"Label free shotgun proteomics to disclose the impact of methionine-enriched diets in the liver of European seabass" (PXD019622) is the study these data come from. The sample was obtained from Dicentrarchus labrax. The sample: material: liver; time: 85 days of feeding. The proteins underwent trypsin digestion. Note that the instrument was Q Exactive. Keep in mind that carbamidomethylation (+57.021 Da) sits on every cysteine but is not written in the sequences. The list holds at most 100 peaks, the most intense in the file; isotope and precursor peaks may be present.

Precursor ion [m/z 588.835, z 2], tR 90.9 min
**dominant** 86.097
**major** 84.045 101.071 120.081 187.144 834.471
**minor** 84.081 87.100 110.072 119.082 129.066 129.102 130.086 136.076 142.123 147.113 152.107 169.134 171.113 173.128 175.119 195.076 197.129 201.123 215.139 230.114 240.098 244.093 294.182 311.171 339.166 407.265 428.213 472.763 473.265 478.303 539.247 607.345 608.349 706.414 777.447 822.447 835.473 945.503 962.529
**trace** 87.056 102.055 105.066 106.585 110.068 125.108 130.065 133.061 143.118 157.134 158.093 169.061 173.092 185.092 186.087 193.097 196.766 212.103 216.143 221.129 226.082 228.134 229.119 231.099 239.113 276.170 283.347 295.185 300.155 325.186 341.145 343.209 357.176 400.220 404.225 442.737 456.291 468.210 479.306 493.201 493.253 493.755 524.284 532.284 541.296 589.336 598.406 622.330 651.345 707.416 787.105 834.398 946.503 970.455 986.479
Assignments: 84.05: imm(E-H2O) | 84.08: imm(K-NH3) | 86.10: imm(L/I) | 87.10: imm(L/I) iso1 | 101.07: imm(Q) | 102.06: imm(E) | 120.08: imm(F) | 129.07: int GA | 129.10: y1-H2O+ | 130.09: y1-NH3+ | 143.12: int AV-CO | 147.11: y1+ | 158.09: int QG-CO | 171.11: int AV | 186.09: int QG | 187.14: a2+ | 197.13: b2-H2O+ | 201.12: int VE-CO | 212.10: int TQ-H2O | 215.14: b2+ | 216.14: b2+ iso1 | 228.13: int GAV | 229.12: int VE | 230.11: int TQ | 276.17: y2-H2O+ | 294.18: y2+ | 295.19: y2+ iso1 | 300.16: int AVE | 325.19: b3-H2O+ | 357.18: int GAVE | 400.22: b4+ | 407.27: y3+ | 472.76: y9-H2O++ | 473.27: y9-H2O++ iso1 | 478.30: y4+ | 479.31: y4+ iso1 | 607.35: y5+ | 608.35: y5+ iso1 | 706.41: y6+ | 707.42: y6+ iso1 | 777.45: y7+ | 834.47: y8+ | 835.47: y8+ iso1 | 945.50: y9-NH3+ | 946.50: y9-NH3+ iso1 | 962.53: y9+
Candidates:
1. LTQGAVEALFK [confident, 99%]
Molecular formula: C54H89N13O16
Calculated mass: 1175.6550 Da
Matched intensity: 69%
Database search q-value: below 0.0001
From protein: Replication protein A subunit (LOC127364283, A0A8C4IKX8)
Protein positions: 5-15
Species: Dicentrarchus labrax